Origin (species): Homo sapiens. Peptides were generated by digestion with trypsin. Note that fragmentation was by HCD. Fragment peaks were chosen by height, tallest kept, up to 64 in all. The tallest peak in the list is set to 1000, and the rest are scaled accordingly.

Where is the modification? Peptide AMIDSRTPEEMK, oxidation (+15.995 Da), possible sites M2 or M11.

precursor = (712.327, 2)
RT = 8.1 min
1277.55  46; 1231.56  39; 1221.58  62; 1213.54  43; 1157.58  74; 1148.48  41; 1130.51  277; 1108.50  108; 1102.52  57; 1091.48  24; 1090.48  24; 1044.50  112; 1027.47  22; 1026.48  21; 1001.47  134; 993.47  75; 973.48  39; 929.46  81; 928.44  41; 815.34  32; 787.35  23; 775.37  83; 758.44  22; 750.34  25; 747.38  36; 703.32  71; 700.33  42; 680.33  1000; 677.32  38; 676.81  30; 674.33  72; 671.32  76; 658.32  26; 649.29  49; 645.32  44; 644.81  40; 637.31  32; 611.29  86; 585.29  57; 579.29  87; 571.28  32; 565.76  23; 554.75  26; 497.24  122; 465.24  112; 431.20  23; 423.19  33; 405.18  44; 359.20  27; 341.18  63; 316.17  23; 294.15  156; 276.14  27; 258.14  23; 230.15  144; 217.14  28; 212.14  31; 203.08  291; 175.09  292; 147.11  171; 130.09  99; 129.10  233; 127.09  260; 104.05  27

The modified residue is M11: AMIDSRTPEEM(ox)K. Take b2 at 203.08, y2 at 294.15 and b10 at 1130.51: this evidence fits M11 and not M2.

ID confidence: high
Explained peaks:
104.05	imm. M
129.10	y1-H2O
130.09	y1-NH3
147.11	y1
175.09	a2
203.08	b2
230.15	y2-CH4SO
276.14	y2-H2O
294.15	y2
316.17	b3
359.20	y3-CH4SO
405.18	y3-H2O
423.19	y3
431.20	b4
465.24	y8-CH4SO^2+
497.24	y8^2+
554.75	y9^2+
565.76	b10^2+
579.29	y10-CH4SO^2+
585.29	y5-CH4SO
611.29	y10^2+
644.81	y11-CH4SO^2+
649.29	y5
674.33	b6
676.81	y11^2+
677.32	y11^2+ 13C
680.33	p-CH4SO^2+
703.32	p-H2O^2+
747.38	a7
775.37	b7
929.46	y8-CH4SO
973.48	a9
993.47	y8
1001.47	b9
1044.50	y9-CH4SO
1090.48	y9-H2O
1091.48	y9-NH3
1102.52	a10
1108.50	y9
1130.51	b10
1157.58	y10-CH4SO
1213.54	b11-CH4SO
1221.58	y10
1277.55	b11